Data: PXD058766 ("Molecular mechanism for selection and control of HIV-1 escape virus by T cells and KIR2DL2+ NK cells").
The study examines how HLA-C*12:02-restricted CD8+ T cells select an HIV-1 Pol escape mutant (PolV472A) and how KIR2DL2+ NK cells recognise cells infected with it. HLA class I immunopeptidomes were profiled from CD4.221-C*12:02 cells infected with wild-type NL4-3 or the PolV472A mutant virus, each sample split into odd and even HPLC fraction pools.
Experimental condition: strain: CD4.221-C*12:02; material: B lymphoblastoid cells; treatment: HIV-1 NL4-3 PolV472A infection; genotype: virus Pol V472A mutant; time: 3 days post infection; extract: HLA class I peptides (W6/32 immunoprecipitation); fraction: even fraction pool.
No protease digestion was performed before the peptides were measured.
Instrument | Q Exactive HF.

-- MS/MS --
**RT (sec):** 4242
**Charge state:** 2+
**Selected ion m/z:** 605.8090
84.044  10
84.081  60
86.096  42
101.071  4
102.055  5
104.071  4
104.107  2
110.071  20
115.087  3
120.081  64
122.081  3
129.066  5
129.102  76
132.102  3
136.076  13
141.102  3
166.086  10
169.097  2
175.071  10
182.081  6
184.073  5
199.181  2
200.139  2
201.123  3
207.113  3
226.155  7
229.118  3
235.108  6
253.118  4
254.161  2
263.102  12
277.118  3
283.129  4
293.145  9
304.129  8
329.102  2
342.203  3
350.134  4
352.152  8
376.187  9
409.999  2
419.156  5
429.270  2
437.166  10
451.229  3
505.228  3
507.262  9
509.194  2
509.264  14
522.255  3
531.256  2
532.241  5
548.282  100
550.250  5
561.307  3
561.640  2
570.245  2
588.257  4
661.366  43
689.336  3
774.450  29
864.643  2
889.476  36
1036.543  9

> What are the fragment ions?
y1 166.086, y3 451.229, y4 548.282, y5 661.366, y6 774.450, y7 889.476, y8 1036.543, b2 175.071, b4 437.166, b5 550.250, y2-H2O 277.118, y4-NH3 531.256, b3-H2O 304.129, b4-H2O 419.156, b5-H2O 532.241, a5 522.255, int(DL-CO) 201.123, int(SF-CO) 207.113, int(DL) 229.118, int(SF) 235.108, int(PR) 254.161, int(FD) 263.102, int(DLL) 342.203, int(SFD) 350.134, int(FDL) 376.187, immonium E-H2O 84.044, immonium L/I 86.096, immonium E 102.055, immonium F 120.081

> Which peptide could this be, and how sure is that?
1. SSFDLLPREF, probability 99%

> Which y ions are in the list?
y1, y3, y4, y5, y6, y7 and y8.